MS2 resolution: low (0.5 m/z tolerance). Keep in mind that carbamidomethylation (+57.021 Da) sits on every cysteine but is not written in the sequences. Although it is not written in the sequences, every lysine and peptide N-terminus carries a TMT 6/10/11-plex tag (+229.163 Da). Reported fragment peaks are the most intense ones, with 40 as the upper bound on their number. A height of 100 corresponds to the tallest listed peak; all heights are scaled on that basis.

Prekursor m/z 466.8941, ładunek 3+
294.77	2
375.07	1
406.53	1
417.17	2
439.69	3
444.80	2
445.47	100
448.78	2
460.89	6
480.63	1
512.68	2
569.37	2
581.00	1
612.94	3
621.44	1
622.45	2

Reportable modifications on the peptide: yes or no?
Yep: oxidation on M4.

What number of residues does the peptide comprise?
Length: 9 residues.

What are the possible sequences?
SRDM(+15.99)CEISR, 90%

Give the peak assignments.
445.47 = a2, 460.89 = prec-H2O³⁺, 512.68 = b6²⁺, 612.94 = b8²⁺

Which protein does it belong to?
General negative regulator of transcription subunit 3 (NOT3, P06102), residues 637 to 645.